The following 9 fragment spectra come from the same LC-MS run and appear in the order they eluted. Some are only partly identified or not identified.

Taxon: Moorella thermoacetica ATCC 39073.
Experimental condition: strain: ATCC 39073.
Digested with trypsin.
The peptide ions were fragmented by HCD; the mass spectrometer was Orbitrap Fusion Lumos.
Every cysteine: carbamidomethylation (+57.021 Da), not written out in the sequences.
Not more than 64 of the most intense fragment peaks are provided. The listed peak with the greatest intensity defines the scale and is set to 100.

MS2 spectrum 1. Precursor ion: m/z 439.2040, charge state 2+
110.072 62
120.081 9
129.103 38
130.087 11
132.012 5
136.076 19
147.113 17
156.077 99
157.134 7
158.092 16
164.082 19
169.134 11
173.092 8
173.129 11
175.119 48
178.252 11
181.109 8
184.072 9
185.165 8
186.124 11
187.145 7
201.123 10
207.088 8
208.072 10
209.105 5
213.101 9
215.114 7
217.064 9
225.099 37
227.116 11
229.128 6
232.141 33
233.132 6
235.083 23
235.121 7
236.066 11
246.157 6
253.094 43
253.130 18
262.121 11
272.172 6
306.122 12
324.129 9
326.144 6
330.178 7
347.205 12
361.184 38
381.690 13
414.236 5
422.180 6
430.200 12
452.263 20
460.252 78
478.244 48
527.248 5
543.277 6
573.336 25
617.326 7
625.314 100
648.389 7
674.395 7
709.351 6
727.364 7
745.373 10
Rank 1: DHFMTAR
How sure: 0.99
Modified residues: none
Peak assignments:
110.072 62 Imm-H
120.081 9 Imm-F
129.103 38 ?
130.087 11 ?
132.012 5 ?
136.076 19 ?
147.113 17 ?
156.077 99 ?
157.134 7 ?
158.092 16 y1-NH3
164.082 19 ?
169.134 11 ?
173.092 8 ?
173.129 11 ?
175.119 48 y1
178.252 11 ?
181.109 8 ?
184.072 9 ?
185.165 8 ?
186.124 11 ?
187.145 7 ?
201.123 10 ?
207.088 8 ?
208.072 10 ?
209.105 5 ?
213.101 9 ?
215.114 7 ?
217.064 9 ?
225.099 37 a2
227.116 11 ?
229.128 6 y2-NH3
232.141 33 ?
233.132 6 ?
235.083 23 b2-H2O
235.121 7 ?
236.066 11 ?
246.157 6 y2
253.094 43 b2
253.130 18 ?
262.121 11 ?
272.172 6 ?
306.122 12 ?
324.129 9 ?
326.144 6 ?
330.178 7 y3-NH3
347.205 12 y3
361.184 38 ?
381.690 13 y6²⁺
414.236 5 ?
422.180 6 ?
430.200 12 parent-H2O²⁺
452.263 20 ?
460.252 78 ?
478.244 48 y4
527.248 5 ?
543.277 6 ?
573.336 25 ?
617.326 7 ?
625.314 100 y5
648.389 7 ?
674.395 7 ?
709.351 6 ?
727.364 7 ?
745.373 10 ?
Likely interfering peptide: VGKEETTIVEGR (3+, m/z 439.91): y2 (232.141), y3 (361.184), b4 (414.236), y4 (460.252), b5 (543.277), y5 (573.336), b7 (745.373)

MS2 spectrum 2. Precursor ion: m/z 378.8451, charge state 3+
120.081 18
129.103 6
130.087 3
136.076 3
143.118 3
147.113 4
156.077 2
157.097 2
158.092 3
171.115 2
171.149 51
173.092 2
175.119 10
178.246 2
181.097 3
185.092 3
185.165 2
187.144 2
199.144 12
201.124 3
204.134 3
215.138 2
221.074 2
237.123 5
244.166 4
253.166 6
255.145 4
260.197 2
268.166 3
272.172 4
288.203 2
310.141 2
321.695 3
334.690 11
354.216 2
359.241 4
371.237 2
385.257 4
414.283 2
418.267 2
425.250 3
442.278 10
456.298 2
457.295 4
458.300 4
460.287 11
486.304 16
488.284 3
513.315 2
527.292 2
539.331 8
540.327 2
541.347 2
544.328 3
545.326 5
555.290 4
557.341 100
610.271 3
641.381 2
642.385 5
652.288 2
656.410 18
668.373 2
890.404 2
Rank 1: FPDQEHSFK
How sure: 0.85
Alternatives: anything else 0.15
Modified residues: none
Peak assignments:
120.081 18 Imm-F
129.103 6 y1-H2O
130.087 3 y1-NH3
136.076 3 ?
143.118 3 ?
147.113 4 y1
156.077 2 ?
157.097 2 ?
158.092 3 ?
171.115 2 ?
171.149 51 ?
173.092 2 ?
175.119 10 ?
178.246 2 ?
181.097 3 ?
185.092 3 ?
185.165 2 ?
187.144 2 ?
199.144 12 ?
201.124 3 ?
204.134 3 ?
215.138 2 ?
221.074 2 ?
237.123 5 ?
244.166 4 ?
253.166 6 ?
255.145 4 ?
260.197 2 ?
268.166 3 ?
272.172 4 ?
288.203 2 ?
310.141 2 ?
321.695 3 ?
334.690 11 ?
354.216 2 ?
359.241 4 ?
371.237 2 ?
385.257 4 ?
414.283 2 ?
418.267 2 ?
425.250 3 ?
442.278 10 ?
456.298 2 ?
457.295 4 ?
458.300 4 ?
460.287 11 ?
486.304 16 ?
488.284 3 ?
513.315 2 ?
527.292 2 ?
539.331 8 ?
540.327 2 ?
541.347 2 ?
544.328 3 ?
545.326 5 ?
555.290 4 ?
557.341 100 ?
610.271 3 ?
641.381 2 ?
642.385 5 ?
652.288 2 ?
656.410 18 ?
668.373 2 ?
890.404 2 y7

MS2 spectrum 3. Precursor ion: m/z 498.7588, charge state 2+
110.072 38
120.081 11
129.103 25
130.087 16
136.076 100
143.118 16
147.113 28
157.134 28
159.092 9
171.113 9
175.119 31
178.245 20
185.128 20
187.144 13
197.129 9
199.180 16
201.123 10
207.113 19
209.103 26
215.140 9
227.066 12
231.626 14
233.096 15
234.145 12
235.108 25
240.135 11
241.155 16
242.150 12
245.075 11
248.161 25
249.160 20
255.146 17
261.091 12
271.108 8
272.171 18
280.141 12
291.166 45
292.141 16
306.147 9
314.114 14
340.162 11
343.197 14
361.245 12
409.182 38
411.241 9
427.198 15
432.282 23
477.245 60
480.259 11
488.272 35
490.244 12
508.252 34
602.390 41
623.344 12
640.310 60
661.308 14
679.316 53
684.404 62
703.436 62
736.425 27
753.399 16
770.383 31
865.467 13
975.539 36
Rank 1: MELYEAIK
How sure: 0.99
Modified residues: none
Peak assignments:
110.072 38 ?
120.081 11 ?
129.103 25 y1-H2O
130.087 16 y1-NH3
136.076 100 Imm-Y
143.118 16 ?
147.113 28 y1
157.134 28 ?
159.092 9 ?
171.113 9 ?
175.119 31 ?
178.245 20 ?
185.128 20 ?
187.144 13 ?
197.129 9 ?
199.180 16 ?
201.123 10 ?
207.113 19 ?
209.103 26 ?
215.140 9 ?
227.066 12 ?
231.626 14 ?
233.096 15 a2
234.145 12 ?
235.108 25 ?
240.135 11 ?
241.155 16 ?
242.150 12 ?
245.075 11 ?
248.161 25 ?
249.160 20 ?
255.146 17 ?
261.091 12 b2
271.108 8 ?
272.171 18 ?
280.141 12 ?
291.166 45 ?
292.141 16 ?
306.147 9 ?
314.114 14 ?
340.162 11 ?
343.197 14 ?
361.245 12 ?
409.182 38 ?
411.241 9 ?
427.198 15 ?
432.282 23 ?
477.245 60 ?
480.259 11 ?
488.272 35 ?
490.244 12 parent-NH3²⁺
508.252 34 ?
602.390 41 ?
623.344 12 y5
640.310 60 ?
661.308 14 ?
679.316 53 ?
684.404 62 ?
703.436 62 ?
736.425 27 y6
753.399 16 ?
770.383 31 ?
865.467 13 y7
975.539 36 ?
Likely interfering peptide: HAAEVNGLTGIALTK (3+, m/z 498.95): b2 (209.103), y2 (248.161), b3 (280.141), y3 (361.245), b4 (409.182), y4 (432.282), b5 (508.252), y6 (602.390), b7 (679.316), y7 (703.436)

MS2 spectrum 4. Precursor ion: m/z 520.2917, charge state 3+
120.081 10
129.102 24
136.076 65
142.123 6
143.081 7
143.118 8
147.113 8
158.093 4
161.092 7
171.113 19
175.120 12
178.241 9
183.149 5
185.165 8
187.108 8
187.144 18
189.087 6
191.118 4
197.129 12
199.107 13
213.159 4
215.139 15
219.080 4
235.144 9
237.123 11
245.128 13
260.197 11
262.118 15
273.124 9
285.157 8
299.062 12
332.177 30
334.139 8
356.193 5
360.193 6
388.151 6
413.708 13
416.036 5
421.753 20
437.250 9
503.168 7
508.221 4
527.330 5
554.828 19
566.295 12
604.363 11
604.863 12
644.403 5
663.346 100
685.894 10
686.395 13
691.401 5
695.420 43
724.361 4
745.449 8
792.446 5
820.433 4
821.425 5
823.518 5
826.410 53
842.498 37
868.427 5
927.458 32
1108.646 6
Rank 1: STYVDGLKPLVNPR
How sure: 0.90
Modified residues: none
Peak assignments:
120.081 10 ?
129.102 24 ?
136.076 65 Imm-Y
142.123 6 ?
143.081 7 ?
143.118 8 ?
147.113 8 ?
158.093 4 y1-NH3
161.092 7 a2
171.113 19 ?
175.120 12 y1
178.241 9 ?
183.149 5 ?
185.165 8 ?
187.108 8 ?
187.144 18 ?
189.087 6 b2
191.118 4 ?
197.129 12 ?
199.107 13 ?
213.159 4 ?
215.139 15 ?
219.080 4 ?
235.144 9 ?
237.123 11 ?
245.128 13 ?
260.197 11 ?
262.118 15 ?
273.124 9 ?
285.157 8 ?
299.062 12 ?
332.177 30 ?
334.139 8 b3-H2O
356.193 5 ?
360.193 6 ?
388.151 6 ?
413.708 13 ?
416.036 5 ?
421.753 20 ?
437.250 9 ?
503.168 7 ?
508.221 4 ?
527.330 5 ?
554.828 19 y10²⁺
566.295 12 ?
604.363 11 y11²⁺
604.863 12 y11²⁺ isotope
644.403 5 ?
663.346 100 ?
685.894 10 y12²⁺
686.395 13 y12²⁺ isotope
691.401 5 ?
695.420 43 y6
724.361 4 ?
745.449 8 ?
792.446 5 ?
820.433 4 ?
821.425 5 ?
823.518 5 y7
826.410 53 ?
842.498 37 ?
868.427 5 ?
927.458 32 ?
1108.646 6 y10
Likely interfering peptide: ITYPEVYR (2+, m/z 520.78): b2 (215.139), y3 (437.250), y4 (566.295), y5 (663.346), y6 (826.410), y7 (927.458)

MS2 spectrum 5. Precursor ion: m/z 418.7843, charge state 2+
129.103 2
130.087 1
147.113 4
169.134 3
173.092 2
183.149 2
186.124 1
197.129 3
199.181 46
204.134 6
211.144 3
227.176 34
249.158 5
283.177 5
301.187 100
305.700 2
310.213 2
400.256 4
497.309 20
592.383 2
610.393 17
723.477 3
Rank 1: LLLPVPGK
How sure: 0.99
Modified residues: none | Species: Moorella thermoacetica
Peak assignments:
129.103 2 y1-H2O
130.087 1 y1-NH3
147.113 4 y1
169.134 3 int(PV-CO)
173.092 2 ?
183.149 2 int(LP-CO)
186.124 1 y2-H2O
197.129 3 int(PV)
199.181 46 a2
204.134 6 y2
211.144 3 int(LP)
227.176 34 b2
249.158 5 y5²⁺
283.177 5 y3-H2O
301.187 100 y3
305.700 2 y6²⁺
310.213 2 int(LPV)
400.256 4 y4
497.309 20 y5
592.383 2 ?
610.393 17 y6
723.477 3 y7

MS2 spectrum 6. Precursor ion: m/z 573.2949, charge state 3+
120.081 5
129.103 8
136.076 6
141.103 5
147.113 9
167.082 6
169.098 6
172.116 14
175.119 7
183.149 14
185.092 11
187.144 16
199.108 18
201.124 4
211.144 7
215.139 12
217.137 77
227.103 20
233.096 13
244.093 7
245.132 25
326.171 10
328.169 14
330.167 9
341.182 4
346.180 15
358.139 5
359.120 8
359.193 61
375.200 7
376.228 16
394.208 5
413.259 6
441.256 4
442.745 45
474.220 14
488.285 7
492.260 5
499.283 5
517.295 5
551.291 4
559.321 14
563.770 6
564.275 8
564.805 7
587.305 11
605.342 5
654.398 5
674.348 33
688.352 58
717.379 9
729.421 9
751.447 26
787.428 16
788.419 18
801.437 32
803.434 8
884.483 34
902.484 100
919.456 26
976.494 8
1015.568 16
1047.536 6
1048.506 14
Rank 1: M(+15.99)FTCGIAGLPGVTHIK
How sure: 0.60
Alternatives: anything else 0.40
Peak assignments:
120.081 5 Imm-F
129.103 8 y1-H2O
136.076 6 ?
141.103 5 ?
147.113 9 y1
167.082 6 ?
169.098 6 ?
172.116 14 ?
175.119 7 ?
183.149 14 ?
185.092 11 ?
187.144 16 ?
199.108 18 ?
201.124 4 ?
211.144 7 ?
215.139 12 ?
217.137 77 ?
227.103 20 ?
233.096 13 ?
244.093 7 ?
245.132 25 ?
326.171 10 ?
328.169 14 ?
330.167 9 ?
341.182 4 ?
346.180 15 ?
358.139 5 ?
359.120 8 ?
359.193 61 ?
375.200 7 ?
376.228 16 y7²⁺
394.208 5 ?
413.259 6 ?
441.256 4 ?
442.745 45 ?
474.220 14 ?
488.285 7 y10-NH3²⁺
492.260 5 ?
499.283 5 ?
517.295 5 ?
551.291 4 ?
559.321 14 ?
563.770 6 ?
564.275 8 ?
564.805 7 ?
587.305 11 ?
605.342 5 ?
654.398 5 y6
674.348 33 ?
688.352 58 ?
717.379 9 ?
729.421 9 ?
751.447 26 y7
787.428 16 ?
788.419 18 ?
801.437 32 ?
803.434 8 ?
884.483 34 ?
902.484 100 ?
919.456 26 ?
976.494 8 ?
1015.568 16 ?
1047.536 6 ?
1048.506 14 ?
Likely interfering peptide: MLTITIDPDK (2+, m/z 573.81): b2 (245.132), b3 (346.180), y3 (359.193), y4 (474.220), y5 (587.305), y6 (688.352), b7 (788.419), y7 (801.437), y8 (902.484), y9 (1015.568)

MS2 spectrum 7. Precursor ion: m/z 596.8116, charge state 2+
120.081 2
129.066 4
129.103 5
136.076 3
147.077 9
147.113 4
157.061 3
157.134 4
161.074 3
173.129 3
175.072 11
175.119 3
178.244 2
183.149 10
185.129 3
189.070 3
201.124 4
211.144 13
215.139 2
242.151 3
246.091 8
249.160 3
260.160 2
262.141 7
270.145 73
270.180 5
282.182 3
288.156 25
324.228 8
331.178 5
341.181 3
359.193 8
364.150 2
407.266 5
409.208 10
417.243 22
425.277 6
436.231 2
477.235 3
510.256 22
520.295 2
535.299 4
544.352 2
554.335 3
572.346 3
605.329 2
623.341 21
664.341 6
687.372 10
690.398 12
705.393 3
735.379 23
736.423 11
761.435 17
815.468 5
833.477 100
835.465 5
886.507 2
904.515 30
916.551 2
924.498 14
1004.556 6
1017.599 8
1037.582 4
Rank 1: GMGLVAEVFNR
How sure: 0.90
Modified residues: none
Peak assignments:
120.081 2 Imm-F
129.066 4 ?
129.103 5 ?
136.076 3 ?
147.077 9 ?
147.113 4 ?
157.061 3 ?
157.134 4 ?
161.074 3 a2
173.129 3 ?
175.072 11 ?
175.119 3 y1
178.244 2 ?
183.149 10 ?
185.129 3 ?
189.070 3 b2
201.124 4 ?
211.144 13 ?
215.139 2 ?
242.151 3 ?
246.091 8 b3
249.160 3 ?
260.160 2 ?
262.141 7 ?
270.145 73 ?
270.180 5 ?
282.182 3 ?
288.156 25 ?
324.228 8 ?
331.178 5 ?
341.181 3 ?
359.193 8 ?
364.150 2 ?
407.266 5 ?
409.208 10 ?
417.243 22 ?
425.277 6 ?
436.231 2 y3
477.235 3 ?
510.256 22 ?
520.295 2 ?
535.299 4 y4
544.352 2 ?
554.335 3 ?
572.346 3 ?
605.329 2 ?
623.341 21 ?
664.341 6 y5
687.372 10 ?
690.398 12 ?
705.393 3 ?
735.379 23 y6
736.423 11 ?
761.435 17 ?
815.468 5 ?
833.477 100 ?
835.465 5 ?
886.507 2 ?
904.515 30 ?
916.551 2 ?
924.498 14 ?
1004.556 6 y9
1017.599 8 ?
1037.582 4 ?
Likely interfering peptide: GVLYAGLMLTR (2+, m/z 597.34): b3 (270.180), y4 (520.295), y6 (690.398), y7 (761.435), y8 (924.498), y9 (1037.582)

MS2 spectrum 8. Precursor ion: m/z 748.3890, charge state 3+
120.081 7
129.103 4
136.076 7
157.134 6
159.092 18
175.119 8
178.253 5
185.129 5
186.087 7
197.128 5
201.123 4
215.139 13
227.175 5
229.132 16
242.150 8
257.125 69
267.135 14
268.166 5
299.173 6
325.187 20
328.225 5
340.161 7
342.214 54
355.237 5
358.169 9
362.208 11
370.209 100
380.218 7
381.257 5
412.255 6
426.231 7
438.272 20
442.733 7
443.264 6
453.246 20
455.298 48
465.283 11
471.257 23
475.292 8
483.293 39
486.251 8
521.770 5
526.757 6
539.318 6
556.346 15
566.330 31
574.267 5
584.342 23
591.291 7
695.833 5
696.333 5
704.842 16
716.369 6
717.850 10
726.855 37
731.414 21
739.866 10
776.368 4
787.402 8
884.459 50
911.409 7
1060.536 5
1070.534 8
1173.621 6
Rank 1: QHPEVPSLTALWPAANVQER
How sure: 0.90
Modified residues: none
Peak assignments:
120.081 7 ?
129.103 4 ?
136.076 7 ?
157.134 6 ?
159.092 18 Imm-W
175.119 8 y1
178.253 5 ?
185.129 5 ?
186.087 7 ?
197.128 5 ?
201.123 4 ?
215.139 13 ?
227.175 5 ?
229.132 16 ?
242.150 8 ?
257.125 69 ?
267.135 14 ?
268.166 5 ?
299.173 6 ?
325.187 20 ?
328.225 5 ?
340.161 7 ?
342.214 54 ?
355.237 5 ?
358.169 9 ?
362.208 11 ?
370.209 100 ?
380.218 7 ?
381.257 5 ?
412.255 6 ?
426.231 7 ?
438.272 20 ?
442.733 7 y8²⁺
443.264 6 ?
453.246 20 ?
455.298 48 ?
465.283 11 ?
471.257 23 ?
475.292 8 ?
483.293 39 ?
486.251 8 b9-H2O²⁺
521.770 5 b10-H2O²⁺
526.757 6 y9-H2O²⁺
539.318 6 ?
556.346 15 ?
566.330 31 ?
574.267 5 b5-NH3
584.342 23 ?
591.291 7 b5
695.833 5 ?
696.333 5 ?
704.842 16 ?
716.369 6 y6
717.850 10 ?
726.855 37 ?
731.414 21 ?
739.866 10 ?
776.368 4 ?
787.402 8 y7
884.459 50 y8
911.409 7 ?
1060.536 5 b10
1070.534 8 y9
1173.621 6 b11

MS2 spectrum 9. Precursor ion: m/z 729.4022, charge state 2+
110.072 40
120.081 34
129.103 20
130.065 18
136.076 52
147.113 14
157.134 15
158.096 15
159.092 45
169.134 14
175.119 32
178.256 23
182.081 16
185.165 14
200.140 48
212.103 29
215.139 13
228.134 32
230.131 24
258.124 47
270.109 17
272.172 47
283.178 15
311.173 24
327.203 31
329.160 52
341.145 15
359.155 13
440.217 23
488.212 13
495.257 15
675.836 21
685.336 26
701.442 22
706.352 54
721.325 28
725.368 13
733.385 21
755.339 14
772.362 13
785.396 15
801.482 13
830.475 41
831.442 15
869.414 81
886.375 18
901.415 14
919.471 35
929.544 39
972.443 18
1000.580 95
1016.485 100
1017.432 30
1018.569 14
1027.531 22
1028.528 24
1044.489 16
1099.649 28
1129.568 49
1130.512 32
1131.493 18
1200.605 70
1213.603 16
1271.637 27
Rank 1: ESAAVAVESGLIVGR
How sure: 0.99
Modified residues: none
Peak assignments:
110.072 40 ?
120.081 34 ?
129.103 20 ?
130.065 18 ?
136.076 52 ?
147.113 14 ?
157.134 15 ?
158.096 15 ?
159.092 45 ?
169.134 14 ?
175.119 32 y1
178.256 23 ?
182.081 16 ?
185.165 14 ?
200.140 48 ?
212.103 29 ?
215.139 13 ?
228.134 32 ?
230.131 24 ?
258.124 47 ?
270.109 17 b3-H2O
272.172 47 ?
283.178 15 ?
311.173 24 ?
327.203 31 ?
329.160 52 ?
341.145 15 b4-H2O
359.155 13 b4
440.217 23 b5-H2O
488.212 13 ?
495.257 15 ?
675.836 21 ?
685.336 26 ?
701.442 22 ?
706.352 54 ?
721.325 28 ?
725.368 13 ?
733.385 21 ?
755.339 14 ?
772.362 13 ?
785.396 15 ?
801.482 13 ?
830.475 41 y8
831.442 15 ?
869.414 81 ?
886.375 18 ?
901.415 14 ?
919.471 35 ?
929.544 39 y9
972.443 18 ?
1000.580 95 y10
1016.485 100 ?
1017.432 30 ?
1018.569 14 ?
1027.531 22 ?
1028.528 24 ?
1044.489 16 ?
1099.649 28 y11
1129.568 49 ?
1130.512 32 ?
1131.493 18 ?
1200.605 70 ?
1213.603 16 ?
1271.637 27 ?
Likely interfering peptide: NLVIMMMEGAGYK (2+, m/z 728.85): y1 (147.113), b2 (228.134), b3 (327.203), y5 (495.257), y7 (755.339), y8 (886.375), y10 (1130.512)